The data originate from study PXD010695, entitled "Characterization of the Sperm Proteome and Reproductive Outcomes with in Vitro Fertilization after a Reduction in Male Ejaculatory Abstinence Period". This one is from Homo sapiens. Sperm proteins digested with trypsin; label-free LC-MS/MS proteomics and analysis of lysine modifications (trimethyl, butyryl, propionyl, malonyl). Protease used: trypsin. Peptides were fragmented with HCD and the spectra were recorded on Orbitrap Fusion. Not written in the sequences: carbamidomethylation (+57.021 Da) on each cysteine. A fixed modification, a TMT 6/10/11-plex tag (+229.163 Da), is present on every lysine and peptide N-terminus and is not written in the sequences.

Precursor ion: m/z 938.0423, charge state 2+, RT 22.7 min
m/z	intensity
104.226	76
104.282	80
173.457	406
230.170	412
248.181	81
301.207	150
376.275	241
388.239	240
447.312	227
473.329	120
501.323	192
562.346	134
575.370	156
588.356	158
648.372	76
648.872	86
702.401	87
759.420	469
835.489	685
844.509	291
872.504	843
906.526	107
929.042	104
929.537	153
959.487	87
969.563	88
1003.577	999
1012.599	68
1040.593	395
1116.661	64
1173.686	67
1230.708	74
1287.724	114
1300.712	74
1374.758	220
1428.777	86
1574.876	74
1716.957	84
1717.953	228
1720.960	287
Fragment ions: 376.28 y1, 447.31 y2, 575.37 y3, 835.49 y5, 906.53 y6, 1003.58 y7, 1116.66 y8, 1173.69 y9, 1230.71 y10, 1287.72 y11, 1374.76 y12, 1574.88 y14, 301.21 b1, 388.24 b2, 501.32 b3, 588.36 b4, 702.40 b6, 759.42 b7, 872.50 b8, 969.56 b9, 1040.59 b10, 1300.71 b12, 1428.78 b13, 473.33 a3, 844.51 a8, 1012.60 a10, 929.04 p-H2O++, 929.54 p-NH3++, 230.17 intact tag
Peptide candidates:
1) ASISGGGLPAPYQAK	confident
PTMs: only the fixed ones
Monoisotopic mass: 1874.0667 Da
Mass error: +1.8 ppm
Matched intensity: 81%
Backbone bonds with an ion: 13 of 14
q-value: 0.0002
From protein: Carbonic anhydrase 4 (CA4, P22748)
Order taken from the database: P11-Y12